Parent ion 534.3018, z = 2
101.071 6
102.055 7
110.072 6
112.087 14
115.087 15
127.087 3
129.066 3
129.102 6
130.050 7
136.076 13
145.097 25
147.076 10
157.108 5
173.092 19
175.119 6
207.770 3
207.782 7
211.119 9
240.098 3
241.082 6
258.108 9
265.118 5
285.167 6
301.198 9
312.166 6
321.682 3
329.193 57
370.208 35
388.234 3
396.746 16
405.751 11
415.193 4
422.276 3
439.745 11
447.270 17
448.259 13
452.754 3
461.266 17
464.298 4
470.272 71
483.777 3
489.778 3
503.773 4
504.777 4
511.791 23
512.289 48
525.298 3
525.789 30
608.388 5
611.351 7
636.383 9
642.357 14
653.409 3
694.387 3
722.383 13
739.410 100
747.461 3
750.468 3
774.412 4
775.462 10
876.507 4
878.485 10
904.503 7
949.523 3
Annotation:
147.076	y1
642.357	y5
321.682	y5^2+
739.410	y6
370.208	y6^2+
448.259	y7^2+
483.777	y8^2+
173.092	b2
329.193	b3
636.383	b6
396.746	b7^2+
461.266	b8^2+
129.066	y1-H2O
130.050	y1-NH3
258.108	y2-H2O
415.193	y3-NH3
722.383	y6-NH3
878.485	y7-NH3
439.745	y7-NH3^2+
949.523	y8-NH3
312.166	b3-NH3
775.462	b7-NH3
388.234	b7-NH3^2+
904.503	b8-NH3
452.754	b8-NH3^2+
145.097	a2
301.198	a3
608.388	a6
525.298	precursor-H2O^2+
525.789	precursor-NH3^2+
464.298	internal RPPL
101.071	Imm-Q
102.055	Imm-E
112.087	Imm-R-NH3
Peptide call: TARPPLREQ
Posterior probability: 0.99
PTMs: none; Formula: C45H78N16O14; Explained intensity: 62%; Termini: one end was not made by the enzyme; Order taken from the database: P5-L6

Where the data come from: The sample analysed here came from Homo sapiens. Enzyme: trypsin. Instrument: Orbitrap Eclipse, HCD.